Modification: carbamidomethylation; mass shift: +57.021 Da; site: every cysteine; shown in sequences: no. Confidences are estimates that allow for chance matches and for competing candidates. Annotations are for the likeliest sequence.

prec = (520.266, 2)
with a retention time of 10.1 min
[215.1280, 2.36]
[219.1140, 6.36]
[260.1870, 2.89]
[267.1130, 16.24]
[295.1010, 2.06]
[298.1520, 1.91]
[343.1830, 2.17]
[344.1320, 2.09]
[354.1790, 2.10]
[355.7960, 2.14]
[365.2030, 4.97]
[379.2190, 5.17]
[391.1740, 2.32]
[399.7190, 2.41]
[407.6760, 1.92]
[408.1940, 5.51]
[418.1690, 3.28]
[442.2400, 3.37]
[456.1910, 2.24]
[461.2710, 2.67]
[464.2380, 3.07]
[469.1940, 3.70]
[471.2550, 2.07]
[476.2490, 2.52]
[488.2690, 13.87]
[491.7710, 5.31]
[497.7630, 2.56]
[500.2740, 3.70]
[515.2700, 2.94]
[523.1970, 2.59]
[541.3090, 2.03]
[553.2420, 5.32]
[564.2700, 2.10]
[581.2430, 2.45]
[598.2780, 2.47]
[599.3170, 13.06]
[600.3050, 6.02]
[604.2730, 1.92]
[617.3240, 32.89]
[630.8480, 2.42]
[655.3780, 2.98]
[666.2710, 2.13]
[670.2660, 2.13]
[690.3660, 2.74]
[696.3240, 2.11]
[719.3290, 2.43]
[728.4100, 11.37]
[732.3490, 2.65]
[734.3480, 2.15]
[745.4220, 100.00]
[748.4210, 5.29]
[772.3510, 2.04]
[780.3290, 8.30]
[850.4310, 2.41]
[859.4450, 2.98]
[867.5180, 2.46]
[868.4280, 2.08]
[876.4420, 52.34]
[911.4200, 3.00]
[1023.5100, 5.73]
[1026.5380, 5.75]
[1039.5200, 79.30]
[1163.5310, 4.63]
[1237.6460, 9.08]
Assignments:
- 267.11: a2
- 471.26: y4-NH3
- 599.32: y5-H2O
- 600.31: y5-NH3
- 617.32: y5
- 745.42: y6
- 780.33: b6
- 859.45: y7-NH3
- 1039.52: prec
Top candidate: YMKENNLK
Match probability: 90%
Other possibilities: none
Formula: C45H74N12O14S | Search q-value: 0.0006 | Species: Flavobacterium johnsoniae | Observed mass: 1038.517 Da

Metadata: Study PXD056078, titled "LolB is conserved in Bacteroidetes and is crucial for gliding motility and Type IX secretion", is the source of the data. Taxonomy: Flavobacterium johnsoniae. Digested with trypsin. MS/MS acquired on timsTOF Pro.